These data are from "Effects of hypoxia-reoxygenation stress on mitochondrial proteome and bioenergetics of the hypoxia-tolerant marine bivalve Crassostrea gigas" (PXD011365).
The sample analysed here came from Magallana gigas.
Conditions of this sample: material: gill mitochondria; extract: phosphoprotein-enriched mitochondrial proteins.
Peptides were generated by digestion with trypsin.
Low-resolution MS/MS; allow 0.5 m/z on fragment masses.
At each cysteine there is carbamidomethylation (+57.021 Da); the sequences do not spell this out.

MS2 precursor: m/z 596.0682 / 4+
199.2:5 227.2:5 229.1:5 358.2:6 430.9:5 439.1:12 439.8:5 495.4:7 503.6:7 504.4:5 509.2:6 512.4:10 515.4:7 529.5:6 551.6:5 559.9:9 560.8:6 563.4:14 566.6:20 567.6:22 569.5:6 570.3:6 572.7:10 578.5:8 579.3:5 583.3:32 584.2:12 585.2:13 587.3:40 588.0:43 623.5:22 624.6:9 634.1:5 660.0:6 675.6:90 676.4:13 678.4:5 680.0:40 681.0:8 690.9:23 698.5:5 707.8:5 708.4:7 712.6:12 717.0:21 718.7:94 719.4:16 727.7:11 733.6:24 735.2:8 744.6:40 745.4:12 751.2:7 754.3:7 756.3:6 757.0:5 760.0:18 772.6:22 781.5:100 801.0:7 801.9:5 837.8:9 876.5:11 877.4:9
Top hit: NNEGRLPLELTKDPECAALIK (high, 99%)
Modifications: only the fixed ones | Chemical formula: C102H173N29O34S | Mass error: +0.7 ppm | Explained intensity: 44% | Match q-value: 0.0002 | Order taken from the database: G4-P7, K12-C16, A17-K21
Fragment matches:
199.2 5 ?
227.2 5 ?
229.1 5 b2
358.2 6 b3
430.9 5 ?
439.1 12 ?
439.8 5 ?
495.4 7 ?
503.6 7 ?
504.4 5 ?
509.2 6 ?
512.4 10 b9²⁺
515.4 7 y5
529.5 6 ?
551.6 5 ?
559.9 9 b10-H2O²⁺
560.8 6 ?
563.4 14 ?
566.6 20 ?
567.6 22 ?
569.5 6 ?
570.3 6 ?
572.7 10 y10²⁺
578.5 8 ?
579.3 5 ?
583.3 32 ?
584.2 12 ?
585.2 13 ?
587.3 40 ?
588.0 43 ?
623.5 22 y11²⁺
624.6 9 ?
634.1 5 ?
660.0 6 ?
675.6 90 y6 or y18³⁺
676.4 13 ?
678.4 5 ?
680.0 40 y12²⁺
681.0 8 ?
690.9 23 ?
698.5 5 ?
707.8 5 ?
708.4 7 ?
712.6 12 ?
717.0 21 ?
718.7 94 y19³⁺
719.4 16 ?
727.7 11 ?
733.6 24 ?
735.2 8 ?
744.6 40 y13²⁺
745.4 12 ?
751.2 7 ?
754.3 7 ?
756.3 6 ?
757.0 5 ?
760.0 18 ?
772.6 22 ?
781.5 100 b7
801.0 7 y14²⁺
801.9 5 ?
837.8 9 ?
876.5 11 b8-H2O
877.4 9 ?